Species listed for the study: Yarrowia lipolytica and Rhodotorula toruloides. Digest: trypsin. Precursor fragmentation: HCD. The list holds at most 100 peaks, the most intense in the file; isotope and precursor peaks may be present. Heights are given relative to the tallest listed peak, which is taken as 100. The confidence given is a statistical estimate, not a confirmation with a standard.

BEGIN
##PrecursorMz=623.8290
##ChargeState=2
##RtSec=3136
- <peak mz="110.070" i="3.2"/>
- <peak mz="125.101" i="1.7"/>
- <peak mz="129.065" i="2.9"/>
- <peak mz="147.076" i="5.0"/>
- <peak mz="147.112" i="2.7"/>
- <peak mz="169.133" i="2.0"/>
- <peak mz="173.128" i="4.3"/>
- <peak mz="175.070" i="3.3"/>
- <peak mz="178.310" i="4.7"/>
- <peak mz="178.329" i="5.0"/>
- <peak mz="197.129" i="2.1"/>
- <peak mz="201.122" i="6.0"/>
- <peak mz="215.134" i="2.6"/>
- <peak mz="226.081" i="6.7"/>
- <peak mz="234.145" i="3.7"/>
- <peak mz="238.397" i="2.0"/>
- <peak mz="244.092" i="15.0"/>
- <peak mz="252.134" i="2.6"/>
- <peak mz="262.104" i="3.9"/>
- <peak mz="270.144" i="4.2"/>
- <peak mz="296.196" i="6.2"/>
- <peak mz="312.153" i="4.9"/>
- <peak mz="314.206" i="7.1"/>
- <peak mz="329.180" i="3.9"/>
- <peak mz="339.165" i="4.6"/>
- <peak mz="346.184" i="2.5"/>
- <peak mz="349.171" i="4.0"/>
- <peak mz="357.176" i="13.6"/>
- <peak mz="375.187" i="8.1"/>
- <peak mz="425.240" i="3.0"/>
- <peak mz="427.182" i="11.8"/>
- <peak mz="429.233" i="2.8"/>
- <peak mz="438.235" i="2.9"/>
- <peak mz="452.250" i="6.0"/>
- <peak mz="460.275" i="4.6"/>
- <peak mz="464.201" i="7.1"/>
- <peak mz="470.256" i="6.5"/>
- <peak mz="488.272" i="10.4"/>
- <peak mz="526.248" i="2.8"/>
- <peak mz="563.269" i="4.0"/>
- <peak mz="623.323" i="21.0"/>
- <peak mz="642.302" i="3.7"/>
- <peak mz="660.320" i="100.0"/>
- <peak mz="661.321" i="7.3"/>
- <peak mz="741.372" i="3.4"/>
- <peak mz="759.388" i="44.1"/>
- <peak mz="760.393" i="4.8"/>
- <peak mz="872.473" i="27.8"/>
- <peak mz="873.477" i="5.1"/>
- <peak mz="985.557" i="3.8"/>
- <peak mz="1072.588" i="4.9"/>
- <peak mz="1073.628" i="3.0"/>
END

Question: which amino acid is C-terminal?
Residue: lysine (K).

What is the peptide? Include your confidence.
SSSLLVPVDDSK [confident, 99%]

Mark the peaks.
{"147.112": "y1", "234.145": "y2", "349.171": "y3", "464.201": "y4", "563.269": "y5", "660.320": "y6", "759.388": "y7", "872.473": "y8", "985.557": "y9", "1072.588": "y10", "175.070": "b2", "262.104": "b3", "375.187": "b4", "488.272": "b5", "741.372": "y7-H2O", "244.092": "b3-H2O", "357.176": "b4-H2O", "470.256": "b5-H2O", "147.076": "a2", "460.275": "a5", "169.133": "internal-VP-CO", "173.128": "internal-SL-CO", "197.129": "internal-VP", "201.122": "internal-SL", "296.196": "internal-VPV", "312.153": "internal-PVD", "314.206": "internal-SLL", "427.182": "internal-PVDD", "661.321": "y6 iso1", "760.393": "y7 iso1", "873.477": "y8 iso1"}

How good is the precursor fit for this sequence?
theoretical_mz=623.8299; error=-1.4 ppm.

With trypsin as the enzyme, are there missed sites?
None present.